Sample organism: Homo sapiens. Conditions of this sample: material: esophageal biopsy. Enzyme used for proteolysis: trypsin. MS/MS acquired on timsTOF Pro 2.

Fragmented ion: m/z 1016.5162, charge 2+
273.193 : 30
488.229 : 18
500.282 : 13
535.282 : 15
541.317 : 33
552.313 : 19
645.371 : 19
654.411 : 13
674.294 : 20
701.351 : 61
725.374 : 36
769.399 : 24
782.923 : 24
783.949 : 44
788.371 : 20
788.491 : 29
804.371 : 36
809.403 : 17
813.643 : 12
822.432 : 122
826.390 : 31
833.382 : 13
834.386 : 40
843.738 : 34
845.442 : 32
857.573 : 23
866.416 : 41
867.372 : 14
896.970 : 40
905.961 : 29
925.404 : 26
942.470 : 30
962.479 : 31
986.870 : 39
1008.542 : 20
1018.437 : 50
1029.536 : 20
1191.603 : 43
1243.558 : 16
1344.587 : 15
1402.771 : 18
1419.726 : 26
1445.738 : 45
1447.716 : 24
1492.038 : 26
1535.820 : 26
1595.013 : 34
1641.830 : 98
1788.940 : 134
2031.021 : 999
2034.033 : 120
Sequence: GWFPVQQVEFISNPEVR 90%
Intensity explained: 16% | Organism: Homo sapiens | Measured neutral mass: 2031.018 Da
Peaks accounted for: b4 (488.229); y4 (500.282); y6 (701.351); b7-NH3 (826.390); b8 (942.470); y12 (1445.738); y14 (1641.830); y15 (1788.940)